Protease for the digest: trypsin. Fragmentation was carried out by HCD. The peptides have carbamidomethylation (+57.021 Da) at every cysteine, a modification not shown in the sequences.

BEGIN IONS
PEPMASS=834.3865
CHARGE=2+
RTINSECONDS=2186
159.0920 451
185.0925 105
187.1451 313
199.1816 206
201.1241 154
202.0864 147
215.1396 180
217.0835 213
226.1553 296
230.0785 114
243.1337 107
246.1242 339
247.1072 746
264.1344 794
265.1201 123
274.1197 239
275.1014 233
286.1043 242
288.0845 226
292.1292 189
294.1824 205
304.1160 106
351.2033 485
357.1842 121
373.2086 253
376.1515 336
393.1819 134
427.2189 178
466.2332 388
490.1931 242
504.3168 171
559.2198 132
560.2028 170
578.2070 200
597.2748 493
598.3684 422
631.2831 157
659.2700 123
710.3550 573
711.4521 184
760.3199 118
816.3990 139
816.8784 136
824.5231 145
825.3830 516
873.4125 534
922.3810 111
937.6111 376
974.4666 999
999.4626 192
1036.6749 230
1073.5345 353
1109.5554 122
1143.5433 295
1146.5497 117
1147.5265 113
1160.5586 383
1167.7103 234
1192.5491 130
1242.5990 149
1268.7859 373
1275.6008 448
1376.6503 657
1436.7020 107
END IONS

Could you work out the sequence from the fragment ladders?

Precursor record: m/z 834.3865 | charge 2+ | neutral mass 1666.758 Da.

y series | from C-terminus | start H2O + H+ (19.018):
y2 294.1824: +275.1646 = a gap that fits F + K (order open)
y3 351.2033: +57.0209 = G
y4 466.2332: +115.0299 = D
y5 597.2748: +131.0416 = M
y6 710.3550: +113.0802 = L/I
y7 873.4125: +163.0575 = Y
y8 974.4666: +101.0541 = T
y9 1073.5345: +99.0679 = V
y10 1160.5586: +87.0241 = S
y11 1275.6008: +115.0422 = D
y12 1376.6503: +101.0495 = T
From the final y ion to the full peptide (MH+): 291.12 = a gap that fits Q + Y (order open)

In the b series, reading runs from the N-terminus and begins at a proton (1.007):
b2 292.1292: +291.1219 = a gap that fits Q + Y (order open)
b3 393.1819: +101.0527 = T

Combined: [gap 291.1219]TDSVTYLMDG[gap 275.1646]. These steps give only the mass of each gap. Leu and Ile weigh the same, so both are written L.

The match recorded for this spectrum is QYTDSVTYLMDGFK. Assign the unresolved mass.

The gap of 291.1219 is QY, calculated 291.122.
The gap of 275.1646 is FK, calculated 275.163.
Calculated mass 1666.755 Da; observed 1666.758 Da.

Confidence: firm
Interpreted peaks: int(VT) = 201.1241 | int(TD) = 217.0835 | int(YT-H2O) = 247.1072 | a(2) = 264.1344 | int(YT) = 265.1201 | b(2)-H2O = 274.1197 | b(2)-NH3 = 275.1014 | int(TDS-H2O) = 286.1043 | b(2) = 292.1292 | y(2) = 294.1824 | int(TDS) = 304.1160 | y(3) = 351.2033 | b(3)-NH3 = 376.1515 | b(3) = 393.1819 | y(4) = 466.2332 | b(4)-H2O = 490.1931 | b(5)-NH3 = 578.2070 | y(5) = 597.2748 | y(6) = 710.3550 | p-H2O++ = 825.3830 | y(7) = 873.4125 | y(8) = 974.4666 | y(9) = 1073.5345 | y(10)-NH3 = 1143.5433 | y(10) = 1160.5586 | y(11) = 1275.6008 | y(12) = 1376.6503
Looks chimeric with: GDDITMVLILPKPEK [z=2] - b(3) = 288.0845 | y(3) = 373.2086 | y(7) = 824.5231 | y(8) = 937.6111 | y(9) = 1036.6749